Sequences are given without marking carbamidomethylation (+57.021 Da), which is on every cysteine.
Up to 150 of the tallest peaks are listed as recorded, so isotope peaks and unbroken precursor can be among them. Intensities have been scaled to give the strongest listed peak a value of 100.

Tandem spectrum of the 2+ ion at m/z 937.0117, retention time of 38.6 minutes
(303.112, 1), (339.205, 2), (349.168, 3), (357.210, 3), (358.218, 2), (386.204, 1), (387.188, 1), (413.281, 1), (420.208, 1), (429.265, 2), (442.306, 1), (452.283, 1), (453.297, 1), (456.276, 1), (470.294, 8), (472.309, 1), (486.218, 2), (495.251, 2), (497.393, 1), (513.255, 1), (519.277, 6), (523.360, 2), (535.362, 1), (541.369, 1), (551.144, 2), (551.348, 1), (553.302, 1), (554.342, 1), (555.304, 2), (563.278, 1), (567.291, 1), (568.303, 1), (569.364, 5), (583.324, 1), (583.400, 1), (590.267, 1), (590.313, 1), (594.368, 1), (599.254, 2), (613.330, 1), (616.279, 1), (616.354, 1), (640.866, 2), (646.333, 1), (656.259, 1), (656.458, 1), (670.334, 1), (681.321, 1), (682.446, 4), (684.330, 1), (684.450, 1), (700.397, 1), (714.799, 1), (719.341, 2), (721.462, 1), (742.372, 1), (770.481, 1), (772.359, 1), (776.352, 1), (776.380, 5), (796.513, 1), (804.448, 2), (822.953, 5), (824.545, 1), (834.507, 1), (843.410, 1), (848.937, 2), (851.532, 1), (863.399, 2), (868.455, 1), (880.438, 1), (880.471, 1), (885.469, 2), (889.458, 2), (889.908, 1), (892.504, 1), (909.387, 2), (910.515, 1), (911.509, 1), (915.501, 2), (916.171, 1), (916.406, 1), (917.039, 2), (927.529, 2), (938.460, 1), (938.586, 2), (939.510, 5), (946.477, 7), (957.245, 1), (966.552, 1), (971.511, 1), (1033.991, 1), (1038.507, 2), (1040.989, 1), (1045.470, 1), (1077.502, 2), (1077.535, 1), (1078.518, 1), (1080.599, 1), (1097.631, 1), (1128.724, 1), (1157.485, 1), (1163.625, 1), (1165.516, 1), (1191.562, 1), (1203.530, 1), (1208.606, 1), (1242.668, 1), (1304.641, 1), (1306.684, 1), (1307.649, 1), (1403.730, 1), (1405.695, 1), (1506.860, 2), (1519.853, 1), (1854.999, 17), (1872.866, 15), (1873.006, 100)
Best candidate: LDKIVLNMGIGEAVADSK
Reliability: confident, 99%
Other candidates: none in contention
PTMs: none | Formula: C81H141N21O27S | Precursor mass error: +3.3 ppm | Backbone bonds with an ion: 15 of 17
Annotated peaks: prec at 1873.01; b4 at 470.29; y10 at 946.48; y5 at 519.28; y8 at 776.38; y16^2+ at 822.95; b5 at 569.36; b6 at 682.45; y3 at 349.17; b3 at 357.21; y9 at 889.46; b8 at 927.53; y7 at 719.34; b3-18 at 339.21; b5-18 at 551.35; y13 at 1304.64; y17^2+ at 880.47; y4 at 420.21; a5 at 541.37; b10-17 at 1080.60; b9-18 at 966.55; y6 at 590.31; b8-17 at 910.52; y12 at 1191.56; b4-18 at 452.28; y14 at 1403.73; internal-NMG at 303.11; y11 at 1077.54; b10 at 1097.63

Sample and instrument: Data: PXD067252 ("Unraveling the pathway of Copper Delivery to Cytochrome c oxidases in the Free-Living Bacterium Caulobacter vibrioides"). In terms of species, the sample is from Caulobacter vibrioides NA1000. Conditions of this sample: strain: NA1000; material: whole cells. The digestion used trypsin. Tandem mass spectra were obtained on timsTOF Pro.